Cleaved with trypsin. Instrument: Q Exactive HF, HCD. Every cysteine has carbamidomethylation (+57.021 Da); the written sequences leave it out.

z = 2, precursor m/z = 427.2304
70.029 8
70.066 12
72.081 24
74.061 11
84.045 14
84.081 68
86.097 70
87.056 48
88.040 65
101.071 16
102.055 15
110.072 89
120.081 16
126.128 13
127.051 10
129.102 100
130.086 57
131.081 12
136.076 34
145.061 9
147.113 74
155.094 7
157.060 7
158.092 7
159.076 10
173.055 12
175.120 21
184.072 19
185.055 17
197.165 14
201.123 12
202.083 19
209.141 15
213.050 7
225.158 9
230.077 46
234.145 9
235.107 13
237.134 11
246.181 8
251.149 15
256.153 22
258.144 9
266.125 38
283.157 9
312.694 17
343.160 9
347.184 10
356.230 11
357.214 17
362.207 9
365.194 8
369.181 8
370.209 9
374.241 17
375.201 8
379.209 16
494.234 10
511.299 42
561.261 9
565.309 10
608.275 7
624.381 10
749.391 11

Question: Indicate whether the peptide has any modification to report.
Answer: None.

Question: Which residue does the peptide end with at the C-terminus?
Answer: Lysine, K.

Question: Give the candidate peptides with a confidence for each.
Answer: {"NDIHQVK": "99%"}

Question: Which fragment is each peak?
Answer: {"Imm-V": 72.081, "Imm-Q-NH3": 84.045, "Imm-K-NH3": 84.081, "Imm-L/I": 86.097, "a1": 87.056, "Imm-D": 88.040, "Imm-Q": 101.071, "Imm-H": 110.072, "y1-H2O": 129.102, "y1-NH3": 130.086, "y1": 147.113, "a2": 202.083, "b2-NH3": 213.050, "b2": 230.077, "y2": 246.181, "internal-IH": 251.149, "y4^2": 256.153, "internal-HQ": 266.125, "y5^2": 312.694, "b3": 343.160, "y3-H2O": 356.230, "y3-NH3": 357.214, "internal-HQV": 365.194, "y6^2": 370.209, "y3": 374.241, "internal-IHQ": 379.209, "internal-DIHQ": 494.234, "y4": 511.299, "b5": 608.275, "y5": 624.381}